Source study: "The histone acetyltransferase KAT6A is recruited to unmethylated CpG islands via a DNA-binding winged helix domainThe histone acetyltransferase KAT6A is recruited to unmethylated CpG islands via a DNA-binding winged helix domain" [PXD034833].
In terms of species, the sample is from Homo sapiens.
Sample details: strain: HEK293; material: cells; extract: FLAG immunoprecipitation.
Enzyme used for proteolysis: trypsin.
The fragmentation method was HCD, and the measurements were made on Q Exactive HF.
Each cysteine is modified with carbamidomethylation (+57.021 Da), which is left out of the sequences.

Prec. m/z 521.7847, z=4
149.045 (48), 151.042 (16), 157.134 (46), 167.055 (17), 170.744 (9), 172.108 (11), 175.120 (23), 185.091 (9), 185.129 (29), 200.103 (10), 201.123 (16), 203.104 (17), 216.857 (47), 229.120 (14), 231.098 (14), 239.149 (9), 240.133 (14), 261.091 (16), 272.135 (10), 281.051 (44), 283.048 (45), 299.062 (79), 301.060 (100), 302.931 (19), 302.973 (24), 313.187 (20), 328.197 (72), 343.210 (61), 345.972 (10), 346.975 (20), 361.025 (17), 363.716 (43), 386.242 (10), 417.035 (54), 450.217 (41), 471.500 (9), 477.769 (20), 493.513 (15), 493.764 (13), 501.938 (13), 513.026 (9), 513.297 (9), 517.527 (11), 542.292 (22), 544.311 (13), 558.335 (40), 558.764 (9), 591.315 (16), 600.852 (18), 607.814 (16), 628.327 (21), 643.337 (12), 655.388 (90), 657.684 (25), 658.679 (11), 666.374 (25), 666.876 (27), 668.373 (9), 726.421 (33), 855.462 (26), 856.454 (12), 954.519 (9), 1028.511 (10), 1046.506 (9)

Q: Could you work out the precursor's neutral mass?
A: A neutral mass of 2083.110 Da follows from (m/z − 1.00728) × 4.

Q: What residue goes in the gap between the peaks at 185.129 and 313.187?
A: For a gap of 128.058, the match is glutamine (Q), with residue mass 128.059.

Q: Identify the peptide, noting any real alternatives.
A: LAQKEKTAMEVEAPSKPAR 99%

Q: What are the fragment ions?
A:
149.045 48 ?
151.042 16 ?
157.134 46 a2
167.055 17 ?
170.744 9 ?
172.108 11 y3^2+
175.120 23 y1
185.091 9 ?
185.129 29 b2
200.103 10 ?
201.123 16 ?
203.104 17 ?
216.857 47 ?
229.120 14 ?
231.098 14 ?
239.149 9 ?
240.133 14 ?
261.091 16 ?
272.135 10 ?
281.051 44 ?
283.048 45 ?
299.062 79 ?
301.060 100 ?
302.931 19 ?
302.973 24 ?
313.187 20 b3
328.197 72 y6^2+
343.210 61 y3
345.972 10 ?
346.975 20 ?
361.025 17 ?
363.716 43 y7^2+
386.242 10 int(KEK)
417.035 54 ?
450.217 41 ?
471.500 9 ?
477.769 20 y9^2+
493.513 15 y18^4+
493.764 13 y18^4+ isotope
501.938 13 ?
513.026 9 ?
513.297 9 ?
517.527 11 parent-NH3^4+
542.292 22 y10^2+
544.311 13 ?
558.335 40 y5
558.764 9 ?
591.315 16 y16^3+
600.852 18 ?
607.814 16 y11^2+
628.327 21 ?
643.337 12 y12^2+
655.388 90 y6
657.684 25 y18^3+
658.679 11 ?
666.374 25 ?
666.876 27 ?
668.373 9 ?
726.421 33 y7
855.462 26 y8
856.454 12 ?
954.519 9 y9
1028.511 10 ?
1046.506 9 ?